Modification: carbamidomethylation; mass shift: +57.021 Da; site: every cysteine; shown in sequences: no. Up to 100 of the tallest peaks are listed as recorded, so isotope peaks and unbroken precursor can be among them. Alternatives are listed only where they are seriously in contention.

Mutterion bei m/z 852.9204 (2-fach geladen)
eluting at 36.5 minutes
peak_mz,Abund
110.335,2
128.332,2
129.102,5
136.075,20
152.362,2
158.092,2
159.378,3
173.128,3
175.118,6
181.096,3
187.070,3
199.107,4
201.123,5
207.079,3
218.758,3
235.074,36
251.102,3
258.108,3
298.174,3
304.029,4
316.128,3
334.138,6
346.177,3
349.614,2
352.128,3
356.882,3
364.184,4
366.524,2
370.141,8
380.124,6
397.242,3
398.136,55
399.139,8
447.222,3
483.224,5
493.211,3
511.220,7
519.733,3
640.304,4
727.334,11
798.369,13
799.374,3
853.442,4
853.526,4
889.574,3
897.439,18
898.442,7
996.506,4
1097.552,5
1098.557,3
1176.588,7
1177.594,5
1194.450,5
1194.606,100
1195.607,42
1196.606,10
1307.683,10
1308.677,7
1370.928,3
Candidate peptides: {"M[+15.9949]SYLPTVVASAGYSSR": "99%"}
Elemental formula: C74H117N19O25S
Error: +4.3 ppm
Matched intensity: 88%
Neutral mass: 1703.826 Da
Peaks accounted for: y1+ 175.118, y6+ 640.304, y7+ 727.334, y8+ 798.369, y9+ 897.439, y10+ 996.506, y11+ 1097.552, y12+ 1194.606, y13+ 1307.683, b2+ 235.074, b3+ 398.136, b4+ 511.220, y1-NH3+ 158.092, y12-H2O+ 1176.588, b3-CH4SO+ 334.138, b3-H2O+ 380.124, b4-CH4SO+ 447.222, b4-H2O+ 493.211, a2+ 207.079, a3+ 370.141, a4+ 483.224, internal TV-CO 173.128, internal PT-H2O 181.096, internal PT 199.107, internal TV 201.123, internal SY 251.102, internal PTV 298.174, internal SYL-H2O 346.177, internal SYL 364.184, internal PTVV 397.242, immonium Y 136.075, b3+ iso1 399.139, y8+ iso1 799.374, y9+ iso1 898.442, y11+ iso1 1098.557, y12-H2O+ iso1 1177.594, y12+ iso1 1195.607, y12+ iso2 1196.606, y13+ iso1 1308.677

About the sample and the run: The sample: organism: Homo sapiens; material: ancient dental calculus; protein fraction: insoluble (GuHCl). The protease here was trypsin.